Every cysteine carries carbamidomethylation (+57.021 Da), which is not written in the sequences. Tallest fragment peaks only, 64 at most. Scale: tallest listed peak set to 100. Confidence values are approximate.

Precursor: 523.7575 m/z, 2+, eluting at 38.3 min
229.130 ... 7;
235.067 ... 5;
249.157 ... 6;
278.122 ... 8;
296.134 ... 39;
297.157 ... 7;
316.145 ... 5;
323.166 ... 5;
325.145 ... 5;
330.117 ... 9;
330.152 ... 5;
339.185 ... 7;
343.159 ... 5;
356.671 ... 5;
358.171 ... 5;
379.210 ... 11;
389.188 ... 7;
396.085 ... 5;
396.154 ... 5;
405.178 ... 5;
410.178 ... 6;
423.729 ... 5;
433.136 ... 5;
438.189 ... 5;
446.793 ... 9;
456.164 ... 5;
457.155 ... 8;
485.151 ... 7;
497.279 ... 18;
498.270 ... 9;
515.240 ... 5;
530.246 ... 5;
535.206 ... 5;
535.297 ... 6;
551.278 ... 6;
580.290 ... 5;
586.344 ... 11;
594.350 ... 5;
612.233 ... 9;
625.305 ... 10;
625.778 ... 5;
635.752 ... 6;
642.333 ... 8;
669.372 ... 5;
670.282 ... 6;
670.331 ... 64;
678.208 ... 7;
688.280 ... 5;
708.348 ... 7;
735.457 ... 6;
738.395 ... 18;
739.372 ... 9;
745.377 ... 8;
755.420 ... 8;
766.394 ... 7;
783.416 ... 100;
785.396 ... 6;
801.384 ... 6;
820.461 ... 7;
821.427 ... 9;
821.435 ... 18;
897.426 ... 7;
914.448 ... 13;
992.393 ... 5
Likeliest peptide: ASHLFNLMN
Reliability: 90%
Elemental formula: C46H71N13O13S | Share of listed intensity explained: 41% | Bond coverage: 4 of 8 | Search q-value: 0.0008 | Protein: Glycine--tRNA ligase alpha subunit (glyQ, B8H516) | Neutral mass: 1045.500 Da | Termini: one end was not made by the enzyme
Interpreted peaks: [(296.134, "b3"), (670.331, "b6"), (783.416, "b7"), (914.448, "b8"), (278.122, "b3-18"), (766.394, "b7-17"), (897.426, "b8-17"), (642.333, "a6"), (755.420, "a7"), (515.240, "parent-17^2")]

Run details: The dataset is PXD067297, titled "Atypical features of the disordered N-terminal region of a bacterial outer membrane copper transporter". Organism(s): Caulobacter vibrioides NA1000. The sample: strain: NA1000; medium: PYE. Proteins were proteolysed with trypsin. Note that the instrument was timsTOF Pro.